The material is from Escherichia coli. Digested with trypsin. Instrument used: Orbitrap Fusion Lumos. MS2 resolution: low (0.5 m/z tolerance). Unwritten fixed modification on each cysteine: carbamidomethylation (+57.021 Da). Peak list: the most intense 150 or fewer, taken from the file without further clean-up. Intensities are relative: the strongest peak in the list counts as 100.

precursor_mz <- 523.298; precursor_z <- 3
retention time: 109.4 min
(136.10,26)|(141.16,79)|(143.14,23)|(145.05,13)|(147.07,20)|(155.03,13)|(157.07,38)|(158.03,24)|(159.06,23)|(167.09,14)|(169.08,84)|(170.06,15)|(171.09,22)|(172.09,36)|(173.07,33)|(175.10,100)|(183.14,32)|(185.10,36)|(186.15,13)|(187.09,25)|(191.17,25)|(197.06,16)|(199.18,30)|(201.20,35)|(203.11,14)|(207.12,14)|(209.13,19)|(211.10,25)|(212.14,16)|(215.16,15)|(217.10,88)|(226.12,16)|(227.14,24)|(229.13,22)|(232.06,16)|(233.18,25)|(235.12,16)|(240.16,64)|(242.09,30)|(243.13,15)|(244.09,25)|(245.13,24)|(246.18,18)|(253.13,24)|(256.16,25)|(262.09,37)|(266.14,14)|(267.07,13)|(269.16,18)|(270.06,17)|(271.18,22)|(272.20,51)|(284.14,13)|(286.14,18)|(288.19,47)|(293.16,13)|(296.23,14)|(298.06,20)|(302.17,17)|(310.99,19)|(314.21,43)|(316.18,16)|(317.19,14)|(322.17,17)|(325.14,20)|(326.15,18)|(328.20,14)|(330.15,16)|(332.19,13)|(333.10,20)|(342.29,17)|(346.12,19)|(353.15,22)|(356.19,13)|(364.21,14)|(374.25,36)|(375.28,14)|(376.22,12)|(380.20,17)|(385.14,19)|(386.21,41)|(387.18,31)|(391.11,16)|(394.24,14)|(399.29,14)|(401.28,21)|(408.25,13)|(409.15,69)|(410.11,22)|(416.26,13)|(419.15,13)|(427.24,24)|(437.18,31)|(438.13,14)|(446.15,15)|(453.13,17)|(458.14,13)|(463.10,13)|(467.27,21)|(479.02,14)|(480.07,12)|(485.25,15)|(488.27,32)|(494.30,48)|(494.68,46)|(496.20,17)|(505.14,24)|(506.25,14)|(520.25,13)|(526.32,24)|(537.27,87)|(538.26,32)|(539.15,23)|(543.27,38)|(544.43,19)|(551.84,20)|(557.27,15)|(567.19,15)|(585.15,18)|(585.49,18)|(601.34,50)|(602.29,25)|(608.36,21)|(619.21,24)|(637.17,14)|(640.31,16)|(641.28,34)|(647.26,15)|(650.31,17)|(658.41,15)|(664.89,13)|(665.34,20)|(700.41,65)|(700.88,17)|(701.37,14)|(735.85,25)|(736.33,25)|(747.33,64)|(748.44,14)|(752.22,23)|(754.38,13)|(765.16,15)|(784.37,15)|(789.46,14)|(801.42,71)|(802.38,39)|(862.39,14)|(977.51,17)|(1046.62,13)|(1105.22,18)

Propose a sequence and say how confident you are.
PAALIDSEIDVLRR
Match confidence: 99%

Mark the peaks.
a2	141.16
y1-18	157.07
b2	169.08
y1	175.10
b3	240.16
b4	353.15
b8^2	399.29
y8^2	494.30
y4	543.27
y9^2	551.84
y10^2	608.36
y5	658.41
y11^2	664.89
y12^2	700.41

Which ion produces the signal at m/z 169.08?
Ion b2 is the peak at m/z 169.08: the first 2 residues (PA), charge 1+.

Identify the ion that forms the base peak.
The m/z 175.10 peak is y1, meaning the last residue (R), charge 1+.